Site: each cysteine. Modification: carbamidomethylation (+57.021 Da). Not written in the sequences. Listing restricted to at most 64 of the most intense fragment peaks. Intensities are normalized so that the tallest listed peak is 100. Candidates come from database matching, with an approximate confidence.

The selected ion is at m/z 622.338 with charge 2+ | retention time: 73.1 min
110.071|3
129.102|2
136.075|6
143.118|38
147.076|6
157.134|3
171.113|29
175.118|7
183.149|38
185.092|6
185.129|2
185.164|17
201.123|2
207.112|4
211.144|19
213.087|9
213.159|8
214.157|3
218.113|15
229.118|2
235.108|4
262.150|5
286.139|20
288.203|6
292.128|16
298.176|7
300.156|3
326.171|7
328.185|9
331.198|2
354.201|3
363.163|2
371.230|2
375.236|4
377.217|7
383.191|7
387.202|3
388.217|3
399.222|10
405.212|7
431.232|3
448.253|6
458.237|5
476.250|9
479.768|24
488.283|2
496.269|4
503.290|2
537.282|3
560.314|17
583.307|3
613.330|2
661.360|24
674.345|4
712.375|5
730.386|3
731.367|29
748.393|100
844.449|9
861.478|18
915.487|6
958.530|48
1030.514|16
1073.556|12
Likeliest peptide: GLDPISTGQLSR [secure, 99%]
Molecular formula: C52H90N16O19
Calculated monoisotopic mass: 1242.6568 Da
Share of listed intensity explained: 72%
Backbone bonds with an ion: 10 of 11
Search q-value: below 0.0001
Neutral mass: 1242.661 Da
Annotation: 175.118 = y1, 262.150 = y2, 375.236 = y3, 503.290 = y4, 560.314 = y5, 661.360 = y6, 748.393 = y7, 861.478 = y8, 958.530 = y9, 479.768 = y9^2+, 1073.556 = y10, 537.282 = y10^2+, 171.113 = b2, 286.139 = b3, 383.191 = b4, 583.307 = b6, 730.386 = y7-18, 731.367 = y7-17, 844.449 = y8-17, 143.118 = a2, 613.330 = precursor-18^2+, 183.149 = internal-PI-28, 185.092 = internal-DP-28, 201.123 = internal-IS, 211.144 = internal-PI, 213.087 = internal-DP, 229.118 = internal-LD, 298.176 = internal-PIS, 326.171 = internal-LDP, 399.222 = internal-PIST

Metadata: Protease used: trypsin. Fragmentation was carried out by HCD, with Orbitrap Exploris 480 as the instrument.